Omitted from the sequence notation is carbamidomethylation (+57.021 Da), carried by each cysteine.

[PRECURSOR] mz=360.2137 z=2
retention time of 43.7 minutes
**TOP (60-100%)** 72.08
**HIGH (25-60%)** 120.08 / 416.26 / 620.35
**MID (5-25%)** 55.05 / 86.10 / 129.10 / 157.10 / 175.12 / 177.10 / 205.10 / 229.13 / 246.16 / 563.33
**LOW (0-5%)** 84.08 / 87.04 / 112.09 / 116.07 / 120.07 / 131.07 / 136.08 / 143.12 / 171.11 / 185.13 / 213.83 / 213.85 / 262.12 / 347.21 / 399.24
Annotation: 175.12 [y1 +R] | 246.16 [y2 +A] | 416.26 [y4 +GI] | 563.33 [y5 +F] | 620.35 [y6 +G] | 157.10 [b2 +VG] | 229.13 [y2-NH3] | 399.24 [y4-NH3] | 129.10 [a2] | 143.12 [internal GI-CO] | 171.11 [internal GI] | 177.10 [internal GF-CO] | 185.13 [internal IA] | 205.10 [internal GF] | 262.12 [internal GFG] | 72.08 [imm V] | 86.10 [imm L/I] | 112.09 [imm R-NH3] | 120.08 [imm F]
Peptide call: VGFGIAR
How sure: 98%
Modified residues: none
Share of listed intensity explained: 93%
Cleavages seen: 5 of 6
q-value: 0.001
Stretches of unproven order: G4-I5

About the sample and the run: Source organism: Dreissena polymorpha. The peptides result from digestion with trypsin. The peptides were measured on Q Exactive HF.